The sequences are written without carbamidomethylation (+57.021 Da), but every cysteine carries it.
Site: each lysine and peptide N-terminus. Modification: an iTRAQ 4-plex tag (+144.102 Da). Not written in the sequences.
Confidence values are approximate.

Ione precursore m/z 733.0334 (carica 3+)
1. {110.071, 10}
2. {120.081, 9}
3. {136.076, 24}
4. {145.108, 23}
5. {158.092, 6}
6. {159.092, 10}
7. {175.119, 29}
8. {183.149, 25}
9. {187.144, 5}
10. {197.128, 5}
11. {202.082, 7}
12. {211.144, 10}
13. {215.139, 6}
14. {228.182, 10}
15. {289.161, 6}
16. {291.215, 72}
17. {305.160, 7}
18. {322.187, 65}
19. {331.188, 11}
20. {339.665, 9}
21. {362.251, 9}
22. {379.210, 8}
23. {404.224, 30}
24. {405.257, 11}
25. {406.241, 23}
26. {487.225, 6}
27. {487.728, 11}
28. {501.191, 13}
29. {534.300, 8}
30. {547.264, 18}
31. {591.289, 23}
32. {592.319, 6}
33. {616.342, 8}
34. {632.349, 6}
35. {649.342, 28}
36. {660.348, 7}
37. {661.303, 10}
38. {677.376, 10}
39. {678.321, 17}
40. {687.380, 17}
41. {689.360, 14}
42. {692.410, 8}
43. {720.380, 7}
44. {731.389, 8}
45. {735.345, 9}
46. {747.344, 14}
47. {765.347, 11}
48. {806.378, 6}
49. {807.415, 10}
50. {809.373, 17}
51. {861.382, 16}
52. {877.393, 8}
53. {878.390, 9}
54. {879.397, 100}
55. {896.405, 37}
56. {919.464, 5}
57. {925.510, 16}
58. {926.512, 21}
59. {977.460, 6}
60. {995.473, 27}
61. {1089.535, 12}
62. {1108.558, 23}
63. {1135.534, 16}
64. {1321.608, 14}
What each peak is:
y1 +K: 291.215
y2 +D: 406.241
y3 +W: 592.319
y4 +G: 649.342
y5 +C: 809.373
y6 +S: 896.405
y7 +V: 995.473
y8 +I: 1108.558
b2 +FS: 379.210
b4 +PN[+0.9840]: 591.289
b5 +S: 678.321
b6 +S: 765.347
b7 +N: 879.397
b9 +PI: 1089.535
y6-H2O: 878.390
y7-H2O: 977.460
b6-H2O: 747.344
b7-H2O: 861.382
int PI-CO: 183.149
int SN: 202.082
int PI: 211.144
int PN[+0.9840]SSN: 501.191
immonium F: 120.081
immonium W: 159.092
tag ion: 145.108
Hits:
1. FSPN[+0.9840]SSNPIIVSCGWDK, probability 0.95
Modifications: deamidation on N4
Elemental formula: C92[13C]6H149N23[15N]2O30S
Matched intensity: 53%
Backbone bonds with an ion: 13 of 16
Protein: Small ribosomal subunit protein RACK1 (Rack1, P68040)

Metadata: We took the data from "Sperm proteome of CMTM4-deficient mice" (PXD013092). Derived from Mus musculus. The sample: material: sperm; itraq mix: Cmtm4 knockout and wild type. The proteins underwent trypsin digestion. Note that the instrument was Q Exactive.